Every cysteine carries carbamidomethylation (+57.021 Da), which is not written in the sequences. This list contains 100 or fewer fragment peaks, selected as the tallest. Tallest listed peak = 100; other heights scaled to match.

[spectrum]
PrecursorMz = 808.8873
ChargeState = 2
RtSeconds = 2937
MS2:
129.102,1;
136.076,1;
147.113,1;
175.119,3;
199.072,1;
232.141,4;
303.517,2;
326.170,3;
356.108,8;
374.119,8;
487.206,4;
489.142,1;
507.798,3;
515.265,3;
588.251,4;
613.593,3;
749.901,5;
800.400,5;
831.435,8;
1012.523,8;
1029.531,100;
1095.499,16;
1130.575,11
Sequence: (fo)-ESELTPTGSNLLDGR
Certainty: long shot
Measured neutral mass: 1615.760 Da
Fragment assignments: 175.119 is y1, 232.141 is y2, 831.435 is y8, 1029.531 is y10, 515.265 is y10^2, 1130.575 is y11, 374.119 is b3, 487.206 is b4, 588.251 is b5, 356.108 is b3-H2O

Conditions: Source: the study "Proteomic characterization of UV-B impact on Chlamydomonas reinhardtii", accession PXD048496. The specimen is from Chlamydomonas reinhardtii. Experimental condition: material: cells, membrane-enriched pellet; treatment: control (UV-B blocked); time: 16 h; medium: High Salt Medium. Proteins were cut into peptides with trypsin. Spectra from Q Exactive HF.